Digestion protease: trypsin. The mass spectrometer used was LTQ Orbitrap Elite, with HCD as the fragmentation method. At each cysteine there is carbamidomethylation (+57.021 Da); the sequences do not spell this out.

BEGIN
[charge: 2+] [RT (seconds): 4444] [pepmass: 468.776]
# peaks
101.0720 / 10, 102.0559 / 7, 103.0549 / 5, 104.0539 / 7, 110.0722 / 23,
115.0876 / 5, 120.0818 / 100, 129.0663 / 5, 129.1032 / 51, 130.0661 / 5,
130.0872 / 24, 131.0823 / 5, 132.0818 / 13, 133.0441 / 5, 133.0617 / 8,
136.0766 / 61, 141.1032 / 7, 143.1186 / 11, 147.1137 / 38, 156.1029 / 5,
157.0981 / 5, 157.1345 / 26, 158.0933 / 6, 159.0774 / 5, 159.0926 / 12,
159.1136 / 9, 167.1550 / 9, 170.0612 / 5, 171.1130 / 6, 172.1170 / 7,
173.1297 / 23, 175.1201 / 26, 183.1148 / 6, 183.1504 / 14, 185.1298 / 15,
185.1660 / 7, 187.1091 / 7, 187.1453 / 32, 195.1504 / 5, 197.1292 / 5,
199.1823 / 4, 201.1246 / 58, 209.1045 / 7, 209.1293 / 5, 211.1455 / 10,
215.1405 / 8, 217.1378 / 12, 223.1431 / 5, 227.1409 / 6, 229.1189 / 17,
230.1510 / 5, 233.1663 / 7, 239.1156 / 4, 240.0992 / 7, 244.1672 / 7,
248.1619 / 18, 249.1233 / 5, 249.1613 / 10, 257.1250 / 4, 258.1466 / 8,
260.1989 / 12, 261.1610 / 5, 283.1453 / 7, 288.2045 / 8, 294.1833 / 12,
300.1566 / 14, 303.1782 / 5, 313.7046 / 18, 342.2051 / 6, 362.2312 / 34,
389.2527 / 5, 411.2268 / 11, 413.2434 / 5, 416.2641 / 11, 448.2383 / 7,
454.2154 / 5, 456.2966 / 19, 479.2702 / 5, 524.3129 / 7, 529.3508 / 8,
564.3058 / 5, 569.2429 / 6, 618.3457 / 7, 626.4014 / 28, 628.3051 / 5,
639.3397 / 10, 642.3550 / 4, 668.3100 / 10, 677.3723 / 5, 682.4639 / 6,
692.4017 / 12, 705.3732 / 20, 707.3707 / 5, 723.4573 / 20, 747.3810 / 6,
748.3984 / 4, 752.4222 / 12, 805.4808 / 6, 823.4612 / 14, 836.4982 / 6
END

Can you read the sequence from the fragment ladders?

With a charge of 2+, the precursor at m/z 468.776 amounts to 935.537 Da as a neutral molecule.

y ions in order from the C-terminus, measured from water plus a proton (19.018):
y1 147.1137: +128.0959 = K
y2 248.1619: +101.0482 = T
y3 411.2268: +163.0649 = Y
y4 524.3129: +113.0861 = L/I
y5 639.3397: +115.0268 = D
y6 752.4222: +113.0825 = L/I
y7 823.4612: +71.0390 = A
Remainder from the last y ion to MH+: 113.08 = L/I

b series from the N-terminal end, starting value H+ (1.007):
b2 185.1298: +184.1225 = a gap (could be A + L/I, in either order)
b4 413.2434: +228.1136 = a gap (could be D + L/I, or E + V, in either order)

Match: IAIDLYTK, calculated mass 935.533 Da. Caveat: nothing in these steps tells L from I.

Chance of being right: 99%
Fragment assignments: 129.10 [y1-H2O]; 130.09 [y1-NH3]; 136.08 [imm(Y)]; 147.11 [y1]; 157.13 [a2]; 185.13 [b2]; 230.15 [y2-H2O]; 248.16 [y2]; 300.16 [AID internal]; 342.21 [IDL internal]; 411.23 [y3]; 413.24 [b4]; 524.31 [y4]; 639.34 [y5]; 752.42 [y6]; 823.46 [y7]